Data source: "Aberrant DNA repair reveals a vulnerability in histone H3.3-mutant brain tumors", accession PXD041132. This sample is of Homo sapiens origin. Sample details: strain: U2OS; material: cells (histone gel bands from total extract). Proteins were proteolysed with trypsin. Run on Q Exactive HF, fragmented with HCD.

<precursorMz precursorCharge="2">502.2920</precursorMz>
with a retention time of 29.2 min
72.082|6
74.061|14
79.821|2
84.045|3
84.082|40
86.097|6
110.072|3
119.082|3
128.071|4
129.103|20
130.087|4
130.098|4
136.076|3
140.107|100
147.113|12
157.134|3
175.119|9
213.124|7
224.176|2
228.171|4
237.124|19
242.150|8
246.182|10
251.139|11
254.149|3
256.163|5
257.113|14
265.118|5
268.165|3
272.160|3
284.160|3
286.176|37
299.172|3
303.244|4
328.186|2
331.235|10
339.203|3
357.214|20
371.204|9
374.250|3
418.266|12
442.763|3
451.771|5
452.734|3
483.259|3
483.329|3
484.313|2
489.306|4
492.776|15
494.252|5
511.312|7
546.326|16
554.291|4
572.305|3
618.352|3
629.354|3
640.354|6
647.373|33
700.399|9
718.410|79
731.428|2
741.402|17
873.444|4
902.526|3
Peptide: TK(+56.03)ATGASK(+56.03)K
Probability correct: 0.90
Modifications: propionylation on K2 and propionylation on K8; Formula: C43H78N12O15; Calculated mass: 1002.5710 Da; Mass error: -1.5 ppm; Matched intensity: 50%; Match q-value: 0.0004; Measured neutral mass: 1002.569 Da; Order not shown by the fragments: none
Fragment ions: 74.061 a1; 84.082 imm. K-NH3; 129.103 y1-H2O; 130.087 y1-NH3; 147.113 y1; 254.149 internal SK(+56.03)-H2O; 268.165 b2-H2O; 272.160 internal SK(+56.03); 286.176 b2; 331.235 y2; 339.203 b3-H2O; 357.214 b3; 418.266 y3; 442.763 y8-H2O++; 451.771 y8++; 489.306 y4; 546.326 y5; 647.373 y6; 700.399 y7-H2O; 718.410 y7; 902.526 y8